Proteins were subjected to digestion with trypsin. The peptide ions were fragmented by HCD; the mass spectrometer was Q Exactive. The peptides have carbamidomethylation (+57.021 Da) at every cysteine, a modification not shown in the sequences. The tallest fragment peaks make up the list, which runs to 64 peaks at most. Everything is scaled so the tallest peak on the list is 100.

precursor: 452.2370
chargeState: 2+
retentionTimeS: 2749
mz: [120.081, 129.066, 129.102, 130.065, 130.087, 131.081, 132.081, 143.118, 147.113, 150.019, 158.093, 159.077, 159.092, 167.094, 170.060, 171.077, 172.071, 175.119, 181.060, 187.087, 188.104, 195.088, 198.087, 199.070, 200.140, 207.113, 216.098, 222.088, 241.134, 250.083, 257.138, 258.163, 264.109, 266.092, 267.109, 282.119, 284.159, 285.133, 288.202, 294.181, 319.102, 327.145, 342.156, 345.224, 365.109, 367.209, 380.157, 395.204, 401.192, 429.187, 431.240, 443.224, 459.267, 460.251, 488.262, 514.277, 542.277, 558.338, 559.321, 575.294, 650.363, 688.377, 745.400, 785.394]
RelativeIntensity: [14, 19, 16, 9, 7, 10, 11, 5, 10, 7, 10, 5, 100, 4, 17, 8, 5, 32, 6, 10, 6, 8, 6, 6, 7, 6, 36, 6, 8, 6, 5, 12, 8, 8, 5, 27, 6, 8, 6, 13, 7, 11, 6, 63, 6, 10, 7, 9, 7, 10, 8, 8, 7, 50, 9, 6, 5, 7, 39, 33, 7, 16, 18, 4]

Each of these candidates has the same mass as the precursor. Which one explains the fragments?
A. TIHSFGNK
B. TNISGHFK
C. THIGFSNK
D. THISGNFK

Choice B, TNISGHFK. b and y ions with a match: 1 for A, 7 for B, 1 for C and 2 for D.

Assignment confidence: 99%
Fragment matches: 120.081 (Imm-F), 129.102 (y1-H2O), 130.087 (y1-NH3), 147.113 (y1), 188.104 (a2), 198.087 (b2-H2O), 199.070 (b2-NH3), 216.098 (b2), 264.109 (SGH-H2O internal), 282.119 (SGH internal), 294.181 (y2), 342.156 (GHF internal), 395.204 (ISGH internal), 429.187 (SGHF internal), 431.240 (y3), 488.262 (y4), 575.294 (y5), 688.377 (y6), 785.394 (y7-NH3)